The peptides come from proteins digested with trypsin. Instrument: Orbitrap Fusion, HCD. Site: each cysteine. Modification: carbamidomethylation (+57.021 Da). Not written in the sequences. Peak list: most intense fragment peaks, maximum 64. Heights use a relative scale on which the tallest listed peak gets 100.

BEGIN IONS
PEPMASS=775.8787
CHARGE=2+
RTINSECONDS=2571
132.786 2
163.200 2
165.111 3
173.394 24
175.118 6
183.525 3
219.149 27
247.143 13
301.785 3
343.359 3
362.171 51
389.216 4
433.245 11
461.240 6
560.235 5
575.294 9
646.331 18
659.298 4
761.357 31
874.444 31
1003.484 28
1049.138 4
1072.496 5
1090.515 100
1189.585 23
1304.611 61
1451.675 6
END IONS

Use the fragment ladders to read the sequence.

Taking the precursor at m/z 775.8787 with its charge of 2+, we get a neutral mass of 1549.743 Da.

y series, C-terminal residue first, counted from water plus a proton (19.018):
y1 175.118: +156.100 = R
y3 389.216: +214.098 = possibly D + V
y4 575.294: +186.078 = W
y5 646.331: +71.037 = A
y6 761.357: +115.026 = D
y7 874.444: +113.087 = L/I
y8 1003.484: +129.040 = E
y9 1090.515: +87.031 = S
y10 1189.585: +99.070 = V
y11 1304.611: +115.026 = D
y12 1451.675: +147.064 = F
Interval from the last y ion to the full peptide (MH+): 99.08 = V

b series, N-terminal residue first, counted from a proton (1.007):
b2 247.143: +246.136 = possibly F + V
b3 362.171: +115.028 = D
b4 461.240: +99.069 = V

Result: VFDVSELDAW{214.098}R, incomplete where a mass is shown. L stands for leucine or isoleucine, which have the same mass.

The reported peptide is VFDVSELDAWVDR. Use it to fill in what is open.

Gap 214.098 -> VD (214.095)
The peptide's calculated mass is 1549.741 Da.

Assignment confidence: 99%
Assigned peaks:
175.118 y1
219.149 a2
247.143 b2
362.171 b3
389.216 y3
433.245 a4
461.240 b4
575.294 y4
646.331 y5
659.298 b6-H2O
761.357 y6
874.444 y7
1003.484 y8
1072.496 y9-H2O
1090.515 y9
1189.585 y10
1304.611 y11
1451.675 y12